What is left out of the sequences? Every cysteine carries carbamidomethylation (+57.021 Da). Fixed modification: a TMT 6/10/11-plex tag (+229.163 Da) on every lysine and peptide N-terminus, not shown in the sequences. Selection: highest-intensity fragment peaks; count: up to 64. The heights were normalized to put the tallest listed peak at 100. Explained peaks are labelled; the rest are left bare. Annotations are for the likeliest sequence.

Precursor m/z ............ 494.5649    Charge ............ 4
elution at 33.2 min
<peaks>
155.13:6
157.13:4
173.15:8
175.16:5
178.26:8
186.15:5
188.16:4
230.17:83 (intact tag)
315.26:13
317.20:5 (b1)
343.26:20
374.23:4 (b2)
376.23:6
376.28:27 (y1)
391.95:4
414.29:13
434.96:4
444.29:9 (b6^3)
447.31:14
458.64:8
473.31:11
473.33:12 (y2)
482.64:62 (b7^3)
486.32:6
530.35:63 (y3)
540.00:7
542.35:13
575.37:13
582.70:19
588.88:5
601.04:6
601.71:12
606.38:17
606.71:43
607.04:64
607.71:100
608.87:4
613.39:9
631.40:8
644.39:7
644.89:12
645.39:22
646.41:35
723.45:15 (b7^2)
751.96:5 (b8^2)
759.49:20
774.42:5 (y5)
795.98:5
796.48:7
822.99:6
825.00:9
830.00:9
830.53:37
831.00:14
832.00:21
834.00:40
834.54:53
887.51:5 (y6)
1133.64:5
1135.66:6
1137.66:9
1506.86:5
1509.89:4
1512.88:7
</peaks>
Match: SGKKLEDGPK
P(correct): 0.99
Also possible: none
PTMs: only the fixed ones | Formula: C77[13C]16H159N17[15N]4O24 | Monoisotopic mass: 1974.2285 Da | Backbone bonds with an ion: 8 of 9 | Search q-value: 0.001 | Residues whose order the peaks leave open: none

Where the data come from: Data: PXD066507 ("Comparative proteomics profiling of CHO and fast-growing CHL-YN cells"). The sample material stems from Cricetulus griseus. Sample details: tmt channels: CHO-K1-IgG cells, CHL-YN-IgG cells, lung tissue (triplicates); fraction: 12. Digested with trypsin. Run on Orbitrap Fusion Lumos, fragmented with HCD.